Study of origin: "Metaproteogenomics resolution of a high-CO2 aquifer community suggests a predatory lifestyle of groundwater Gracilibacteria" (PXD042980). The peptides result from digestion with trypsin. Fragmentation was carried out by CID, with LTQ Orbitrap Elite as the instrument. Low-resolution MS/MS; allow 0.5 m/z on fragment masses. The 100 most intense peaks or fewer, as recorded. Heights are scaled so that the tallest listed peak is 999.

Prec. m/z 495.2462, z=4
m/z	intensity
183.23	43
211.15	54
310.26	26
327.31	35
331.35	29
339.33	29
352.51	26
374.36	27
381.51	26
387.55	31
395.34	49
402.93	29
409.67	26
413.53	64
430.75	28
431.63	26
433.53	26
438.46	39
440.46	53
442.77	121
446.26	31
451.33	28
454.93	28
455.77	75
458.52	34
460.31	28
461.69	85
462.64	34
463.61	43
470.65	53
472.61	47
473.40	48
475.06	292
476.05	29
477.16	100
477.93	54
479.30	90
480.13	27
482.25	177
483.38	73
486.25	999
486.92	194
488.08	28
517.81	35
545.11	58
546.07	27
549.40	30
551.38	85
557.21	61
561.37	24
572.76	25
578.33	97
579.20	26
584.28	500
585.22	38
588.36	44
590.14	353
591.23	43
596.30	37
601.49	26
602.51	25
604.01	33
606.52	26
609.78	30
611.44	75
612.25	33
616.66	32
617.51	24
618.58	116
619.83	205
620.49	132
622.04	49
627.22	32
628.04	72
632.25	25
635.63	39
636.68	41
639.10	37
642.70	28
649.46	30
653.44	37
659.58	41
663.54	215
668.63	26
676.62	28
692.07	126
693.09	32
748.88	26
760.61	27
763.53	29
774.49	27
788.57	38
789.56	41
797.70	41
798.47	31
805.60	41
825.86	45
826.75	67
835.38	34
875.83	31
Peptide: PIVGDNGSGM(+15.99)HVHQSIWK
Estimated probability: 99%
Chemical formula: C86H132N26O26S; Error: +1.5 ppm; Intensity explained: 23%; Backbone bonds with an ion: 7 of 17
Assigned peaks:
* 590.14 = y16+++
* 663.54 = y11++
* 619.83 = y10++
* 482.25 = b5
* 692.07 = y12++
* 442.77 = y11+++
* 578.33 = b6-H2O
* 461.69 = y12+++
* 483.38 = b5 13C
* 211.15 = b2
* 596.30 = b6
* 446.26 = y3
* 579.20 = b6-H2O 13C
* 310.26 = b3